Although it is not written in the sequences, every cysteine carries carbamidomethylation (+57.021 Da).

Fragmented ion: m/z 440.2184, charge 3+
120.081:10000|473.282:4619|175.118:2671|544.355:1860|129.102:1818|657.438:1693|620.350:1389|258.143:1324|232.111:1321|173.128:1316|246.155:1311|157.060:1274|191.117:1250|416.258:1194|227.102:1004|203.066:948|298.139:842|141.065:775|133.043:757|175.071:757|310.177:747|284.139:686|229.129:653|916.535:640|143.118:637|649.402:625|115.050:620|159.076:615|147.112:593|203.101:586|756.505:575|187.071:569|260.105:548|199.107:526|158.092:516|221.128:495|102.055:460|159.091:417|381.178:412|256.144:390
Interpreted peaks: 175.118 y1 +R | 246.155 y2 +A | 416.258 y4 +GI | 473.282 y5 +G | 620.350 y6 +F | 187.071 b2 +AD | 158.092 y1-17 | 229.129 y2-17 | 159.076 a2 | 115.050 internal GG | 199.107 internal PE-28 | 227.102 internal PE | 298.139 internal PEA | 102.055 E immonium | 120.081 F immonium
Rank 1: ADNPEATFGGIAR [99%]
PTMs: none
Elemental formula: C56H87N17O20
Calculated monoisotopic mass: 1317.6313 Da
Precursor error: +1.5 ppm
Matched intensity: 55%
Bond coverage: 6 of 12
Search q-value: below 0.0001
Protein: HMG box domain-containing protein (PTTT1_LOCUS4182, A0A8J9TDQ7)
Species: Phaeodactylum tricornutum
Neutral mass: 1317.633 Da
Probably co-isolated: SDSICVLGALKR/3 at m/z 440.24, with 203.066 b2 | 544.355 y5 | 657.438 y6 | 756.505 y7 | 916.535 y8

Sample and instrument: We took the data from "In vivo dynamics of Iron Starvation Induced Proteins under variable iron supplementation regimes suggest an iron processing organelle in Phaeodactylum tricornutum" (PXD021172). Organism(s): Phaeodactylum tricornutum. Conditions of this sample: material: cells. Enzymatic digestion was performed using trypsin. Measurements were performed with Q Exactive Plus as the instrument.